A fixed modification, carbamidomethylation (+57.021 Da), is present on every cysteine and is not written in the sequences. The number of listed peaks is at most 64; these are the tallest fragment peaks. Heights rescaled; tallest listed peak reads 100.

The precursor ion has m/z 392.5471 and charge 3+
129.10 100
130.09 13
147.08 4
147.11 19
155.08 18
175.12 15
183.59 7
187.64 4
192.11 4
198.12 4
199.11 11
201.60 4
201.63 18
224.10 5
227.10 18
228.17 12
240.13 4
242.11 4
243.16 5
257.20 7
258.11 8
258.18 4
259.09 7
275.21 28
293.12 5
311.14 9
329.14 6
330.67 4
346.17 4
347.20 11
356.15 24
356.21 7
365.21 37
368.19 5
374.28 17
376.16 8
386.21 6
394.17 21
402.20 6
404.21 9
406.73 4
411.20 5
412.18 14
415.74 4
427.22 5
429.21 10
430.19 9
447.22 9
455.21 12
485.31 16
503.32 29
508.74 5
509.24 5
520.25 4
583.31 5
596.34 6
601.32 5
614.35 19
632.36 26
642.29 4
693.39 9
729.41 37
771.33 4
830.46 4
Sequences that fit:
* (+43.01)-KSSTPEEVKK - 0.99
Elemental formula: C49H86N14O19
Error: +0.1 ppm
Share of listed intensity explained: 68%
Cleavages seen: 7 of 9
Protein match: Cofilin-1 (CFL1, P23528)
Location: 22-31
Neutral mass: 1174.619 Da
Order not shown by the fragments: K1-S3
Identified fragments: 129.10 y1-H2O, 130.09 y1-NH3, 147.11 y1, 187.64 y3++, 199.11 internal-TP, 227.10 internal-PE, 228.17 internal-VK, 242.11 b2-NH3, 243.16 y4-H2O++, 257.20 y2-H2O, 258.18 y2-NH3, 259.09 internal-EE, 275.21 y2, 329.14 b3-NH3, 346.17 b3, 356.15 internal-PEE, 356.21 y6-H2O++, 365.21 y6++, 374.28 y3, 406.73 y7-H2O++, 415.74 y7++, 429.21 b4-H2O, 430.19 b4-NH3, 447.22 b4, 455.21 internal-PEEV, 485.31 y4-H2O, 503.32 y4, 583.31 internal-PEEVK, 614.35 y5-H2O, 632.36 y5, 729.41 y6, 830.46 y7

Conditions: Sample species: Homo sapiens. Experimental condition: clinical group: histologically normal; time: adult; material: natural killer cells; extract: basic reversed-phase peptide fractionation; method: basic reversed-phase fractionation, LTQ Orbitrap Elite; fraction: 07. Proteins were subjected to digestion with trypsin. These are HCD spectra.